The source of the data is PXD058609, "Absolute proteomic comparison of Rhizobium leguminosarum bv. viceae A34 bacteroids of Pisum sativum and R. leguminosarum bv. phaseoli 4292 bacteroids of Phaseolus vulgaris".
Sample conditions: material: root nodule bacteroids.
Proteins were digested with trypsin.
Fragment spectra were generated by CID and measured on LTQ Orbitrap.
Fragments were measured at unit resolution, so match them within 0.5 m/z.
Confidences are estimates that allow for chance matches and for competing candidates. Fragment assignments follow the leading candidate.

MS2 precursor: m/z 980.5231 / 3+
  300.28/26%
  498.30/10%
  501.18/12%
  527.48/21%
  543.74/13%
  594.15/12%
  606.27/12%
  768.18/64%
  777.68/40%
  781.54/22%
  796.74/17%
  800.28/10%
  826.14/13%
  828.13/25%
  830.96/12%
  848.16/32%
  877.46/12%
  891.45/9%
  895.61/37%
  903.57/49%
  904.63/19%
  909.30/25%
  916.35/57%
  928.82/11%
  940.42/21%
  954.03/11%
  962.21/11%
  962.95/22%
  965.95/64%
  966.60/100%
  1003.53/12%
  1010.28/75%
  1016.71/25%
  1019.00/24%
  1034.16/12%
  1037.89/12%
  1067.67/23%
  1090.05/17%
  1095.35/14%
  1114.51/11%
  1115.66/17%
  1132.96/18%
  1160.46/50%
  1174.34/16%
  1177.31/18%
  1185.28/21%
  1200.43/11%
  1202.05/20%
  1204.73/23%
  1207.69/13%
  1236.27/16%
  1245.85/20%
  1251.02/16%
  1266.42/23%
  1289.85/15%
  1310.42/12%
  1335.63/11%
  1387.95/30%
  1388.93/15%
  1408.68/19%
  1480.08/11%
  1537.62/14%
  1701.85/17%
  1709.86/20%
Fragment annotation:
mz,ion
903.57,y8
1016.71,y9 +I
1160.46,y11 +GS
501.18,b5
768.18,b14(2+)
796.74,b15(2+) +G
962.95,b19(2+)
1019.00,b20(2+) +I
1067.67,b21(2+) +P
1202.05,b24(2+) +IVG
1010.28,b20-H2O(2+)
904.63,y8 isotope
Match: NALSDEWPKPAIVIGMGGSIPIVGDFQK (moderate)